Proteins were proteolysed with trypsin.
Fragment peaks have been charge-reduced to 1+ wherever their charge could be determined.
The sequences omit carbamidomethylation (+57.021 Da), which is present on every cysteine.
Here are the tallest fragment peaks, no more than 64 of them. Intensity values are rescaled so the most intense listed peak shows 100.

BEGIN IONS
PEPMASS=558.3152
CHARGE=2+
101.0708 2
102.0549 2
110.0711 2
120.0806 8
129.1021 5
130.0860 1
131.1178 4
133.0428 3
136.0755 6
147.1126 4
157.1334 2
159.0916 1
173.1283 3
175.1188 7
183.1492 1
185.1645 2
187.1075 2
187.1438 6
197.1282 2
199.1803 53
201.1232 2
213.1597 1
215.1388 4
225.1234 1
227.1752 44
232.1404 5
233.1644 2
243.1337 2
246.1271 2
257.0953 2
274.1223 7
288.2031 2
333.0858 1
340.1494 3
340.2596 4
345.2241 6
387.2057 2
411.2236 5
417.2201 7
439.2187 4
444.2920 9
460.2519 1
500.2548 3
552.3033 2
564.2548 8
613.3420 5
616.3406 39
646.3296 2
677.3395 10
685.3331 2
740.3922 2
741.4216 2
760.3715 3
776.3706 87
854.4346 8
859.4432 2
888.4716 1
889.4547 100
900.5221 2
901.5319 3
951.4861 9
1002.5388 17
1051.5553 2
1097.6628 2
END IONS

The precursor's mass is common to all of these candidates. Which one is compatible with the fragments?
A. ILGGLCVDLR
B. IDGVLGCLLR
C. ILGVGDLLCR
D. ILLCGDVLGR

ILLCGDVLGR, choice D.

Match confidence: 99%
Fragment matches:
- imm. C(cam), 133.04
- y1+, 175.12
- int VL-CO, 185.16
- a2+, 199.18
- int VL, 213.16
- b2+, 227.18
- y2+, 232.14
- int LC-CO, 246.13
- int LC, 274.12
- int CGD, 333.09
- b3+, 340.26
- y3+, 345.22
- int LLC, 387.21
- y4+, 444.29
- y6+, 616.34
- y7+, 776.37
- y8+, 889.45
- y9+, 1002.54